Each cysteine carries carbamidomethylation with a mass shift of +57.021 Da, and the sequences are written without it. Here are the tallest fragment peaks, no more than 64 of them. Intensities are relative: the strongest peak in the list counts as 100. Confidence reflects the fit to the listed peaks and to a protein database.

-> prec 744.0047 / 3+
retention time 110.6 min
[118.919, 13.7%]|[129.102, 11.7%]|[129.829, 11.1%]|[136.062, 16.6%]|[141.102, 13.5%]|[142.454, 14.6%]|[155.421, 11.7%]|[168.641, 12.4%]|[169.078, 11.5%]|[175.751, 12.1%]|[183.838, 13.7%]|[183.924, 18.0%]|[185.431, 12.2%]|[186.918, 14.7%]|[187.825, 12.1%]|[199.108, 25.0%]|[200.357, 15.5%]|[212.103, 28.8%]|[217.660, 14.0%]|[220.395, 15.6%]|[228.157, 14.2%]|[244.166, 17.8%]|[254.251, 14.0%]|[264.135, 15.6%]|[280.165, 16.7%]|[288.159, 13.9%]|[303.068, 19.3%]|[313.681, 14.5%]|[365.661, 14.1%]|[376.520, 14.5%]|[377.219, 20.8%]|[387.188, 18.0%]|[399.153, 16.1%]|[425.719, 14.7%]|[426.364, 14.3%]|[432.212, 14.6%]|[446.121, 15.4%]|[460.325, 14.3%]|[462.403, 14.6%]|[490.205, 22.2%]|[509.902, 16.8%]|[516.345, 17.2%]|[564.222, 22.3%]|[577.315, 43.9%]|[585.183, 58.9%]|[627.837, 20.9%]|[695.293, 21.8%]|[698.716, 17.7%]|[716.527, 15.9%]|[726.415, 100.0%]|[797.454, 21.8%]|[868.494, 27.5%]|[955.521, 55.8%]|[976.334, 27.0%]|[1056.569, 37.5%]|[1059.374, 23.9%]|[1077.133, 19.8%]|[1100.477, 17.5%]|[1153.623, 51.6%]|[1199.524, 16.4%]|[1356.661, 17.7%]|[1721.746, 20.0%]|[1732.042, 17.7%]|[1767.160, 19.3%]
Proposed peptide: NHS(ph)PS(ph)PPVTPTSAAPNLASPK (90%)
Mods: phosphorylation on S3 and phosphorylation on S5; Chemical formula: C90H146N26O36P2; Precursor mass error: +2.4 ppm; Bond coverage: 8 of 20; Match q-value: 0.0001; Source protein: NHS-like protein 1 (Nhsl1, Q8CAF4); Species: Mus musculus; Observed mass: 2228.992 Da; Residues the ladder does not order: N1-V8, P15-S19, P20-K21
Matched peaks: 726.42 is y7, 585.18 is b5-H3PO4, 955.52 is y10, 1153.62 is y12, 577.32 is y12 2+, 1056.57 is y11, 868.49 is y9, 976.33 is b8, 1059.37 is b9-H2O, 490.21 is b9-H3PO4 2+, 797.45 is y8, 627.84 is y13 2+, 387.19 is internal TPTS, 244.17 is y2, 129.10 is y1-H2O

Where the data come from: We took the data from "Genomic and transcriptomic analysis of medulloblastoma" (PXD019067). In terms of species, the sample is from Mus musculus. The sample: material: cerebellar neural progenitor cells (primary culture); extract: phosphopeptides. Protease for the digest: trypsin. Data acquired on LTQ Orbitrap Elite.